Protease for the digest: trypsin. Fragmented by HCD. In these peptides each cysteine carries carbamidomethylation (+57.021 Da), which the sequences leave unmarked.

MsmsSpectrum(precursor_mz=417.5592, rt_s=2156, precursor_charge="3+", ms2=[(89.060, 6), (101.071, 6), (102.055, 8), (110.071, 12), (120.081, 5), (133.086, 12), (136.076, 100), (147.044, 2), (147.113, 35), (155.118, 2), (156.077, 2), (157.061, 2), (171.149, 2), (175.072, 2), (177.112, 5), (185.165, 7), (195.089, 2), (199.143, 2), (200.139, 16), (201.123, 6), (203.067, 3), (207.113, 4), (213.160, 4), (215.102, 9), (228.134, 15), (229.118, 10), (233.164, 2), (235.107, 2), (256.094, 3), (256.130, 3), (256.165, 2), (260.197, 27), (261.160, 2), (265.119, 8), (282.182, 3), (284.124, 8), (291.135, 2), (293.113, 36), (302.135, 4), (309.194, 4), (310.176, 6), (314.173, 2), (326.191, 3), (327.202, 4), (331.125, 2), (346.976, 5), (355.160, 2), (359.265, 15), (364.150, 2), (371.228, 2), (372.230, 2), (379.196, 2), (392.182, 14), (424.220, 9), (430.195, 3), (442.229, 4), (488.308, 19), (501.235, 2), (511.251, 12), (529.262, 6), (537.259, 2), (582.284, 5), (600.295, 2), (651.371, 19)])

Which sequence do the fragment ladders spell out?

Neutral precursor mass: 1249.656 Da, from m/z 417.5592 at charge 3+.

y series from the C-terminal end, starting value H2O + H+ (19.018):
y1 147.113: +128.095 = K
y2 260.197: +113.084 = L/I
y3 359.265: +99.068 = V
y4 488.308: +129.043 = E
y5 651.371: +163.063 = Y
Between the last y ion and the whole peptide (MH+): 599.29 = an unread stretch

The b ladder begins at 1.007 (a proton) and is read from the N-terminus:
b2 228.134: +227.127 = possibly A + R, or L/I + N, or Q + V (order not shown)
b3 327.202: +99.068 = V
b4 442.229: +115.027 = D
b5 529.262: +87.033 = S
b6 600.295: +71.033 = A

Combined: [gap 227.127]VDSAYEVLK. These steps give only the mass of each gap. I and L are not distinguished.

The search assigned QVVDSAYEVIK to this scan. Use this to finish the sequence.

Gap 227.127 -> QV (227.127)
Peptide mass: 1249.655 Da (calculated).

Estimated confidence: 0.99
Marked peaks:
- immonium Y, 136.08
- int. YE, 293.11
- y1+, 147.11
- y2+, 260.20
- y4+, 488.31
- y5+, 651.37
- a2+, 200.14
- y3+, 359.27
- b2+, 228.13
- int. YEV, 392.18
- b5-H2O+, 511.25
- int. EV, 229.12
- int. VD, 215.10
- b4-H2O+, 424.22
- int. YE-CO, 265.12
- int. VDS-H2O, 284.12
- immonium E, 102.06
- int. VI-CO, 185.17
- a1+, 101.07
- int. EV-CO, 201.12
- b3-NH3+, 310.18
- b5+, 529.26
- b6-H2O+, 582.28
- b4+, 442.23
- b3-H2O+, 309.19
- int. VDS, 302.14
- b3+, 327.20
- int. AY-CO, 207.11
- int. VI, 213.16
- y5++, 326.19
- int. DS, 203.07
- int. AY, 235.11
- int. VV-CO, 171.15
- int. VV, 199.14
- int. AYE, 364.15
- b6+, 600.30
- int. VVD, 314.17
- int. DS-CO, 175.07